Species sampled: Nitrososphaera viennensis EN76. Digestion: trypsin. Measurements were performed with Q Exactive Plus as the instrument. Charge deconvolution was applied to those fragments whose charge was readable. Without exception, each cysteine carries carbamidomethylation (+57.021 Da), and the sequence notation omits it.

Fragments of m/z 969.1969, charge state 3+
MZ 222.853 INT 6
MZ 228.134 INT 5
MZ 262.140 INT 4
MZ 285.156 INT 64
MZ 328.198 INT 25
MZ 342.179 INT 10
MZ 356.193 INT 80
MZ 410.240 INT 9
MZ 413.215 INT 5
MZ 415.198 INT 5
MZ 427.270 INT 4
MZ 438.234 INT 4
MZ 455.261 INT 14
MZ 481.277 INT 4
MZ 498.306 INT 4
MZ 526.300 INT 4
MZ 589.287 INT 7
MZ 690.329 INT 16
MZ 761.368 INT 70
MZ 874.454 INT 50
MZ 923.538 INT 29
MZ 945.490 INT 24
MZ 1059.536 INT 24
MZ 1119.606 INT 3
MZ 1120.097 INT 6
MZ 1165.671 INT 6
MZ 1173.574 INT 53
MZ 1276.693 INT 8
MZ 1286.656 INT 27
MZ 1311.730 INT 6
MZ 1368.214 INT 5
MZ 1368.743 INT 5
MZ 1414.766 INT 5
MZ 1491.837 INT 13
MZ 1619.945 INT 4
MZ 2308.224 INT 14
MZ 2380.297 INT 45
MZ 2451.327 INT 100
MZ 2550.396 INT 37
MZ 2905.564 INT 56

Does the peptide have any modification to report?
No modification to report.

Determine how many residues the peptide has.
Its length is 29 residues.

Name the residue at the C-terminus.
Arginine (R).

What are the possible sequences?
GINAVAAAVRPGIVSDKLNNAIATGNWGR [very strong, 99%]

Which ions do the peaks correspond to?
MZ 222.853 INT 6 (?)
MZ 228.134 INT 5 (internal IN)
MZ 262.140 INT 4 (?)
MZ 285.156 INT 64 (b3)
MZ 328.198 INT 25 (a4)
MZ 342.179 INT 10 (internal LNN)
MZ 356.193 INT 80 (b4)
MZ 410.240 INT 9 (?)
MZ 413.215 INT 5 (internal LNNA)
MZ 415.198 INT 5 (?)
MZ 427.270 INT 4 (?)
MZ 438.234 INT 4 (b5-NH3)
MZ 455.261 INT 14 (b5)
MZ 481.277 INT 4 (?)
MZ 498.306 INT 4 (a6)
MZ 526.300 INT 4 (b6)
MZ 589.287 INT 7 (y5)
MZ 690.329 INT 16 (y6)
MZ 761.368 INT 70 (y7)
MZ 874.454 INT 50 (y8)
MZ 923.538 INT 29 (b10)
MZ 945.490 INT 24 (y9)
MZ 1059.536 INT 24 (y10)
MZ 1119.606 INT 3 (y21(2+))
MZ 1120.097 INT 6 (?)
MZ 1165.671 INT 6 (?)
MZ 1173.574 INT 53 (y11)
MZ 1276.693 INT 8 (?)
MZ 1286.656 INT 27 (y12)
MZ 1311.730 INT 6 (?)
MZ 1368.214 INT 5 (?)
MZ 1368.743 INT 5 (?)
MZ 1414.766 INT 5 (y13)
MZ 1491.837 INT 13 (b16)
MZ 1619.945 INT 4 (b17)
MZ 2308.224 INT 14 (?)
MZ 2380.297 INT 45 (y23)
MZ 2451.327 INT 100 (y24)
MZ 2550.396 INT 37 (y25)
MZ 2905.564 INT 56 (prec)

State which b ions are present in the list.
b3, b4, b5, b6, b10, b16 and b17.

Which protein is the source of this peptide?
DNA-directed RNA polymerase subunit beta (rpoB, A0A060HG39), residues 345 to 373.

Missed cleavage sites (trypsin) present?
1 left uncut: after K17.

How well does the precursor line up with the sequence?
The theoretical m/z is 969.1967, which gives an error of +0.2 ppm.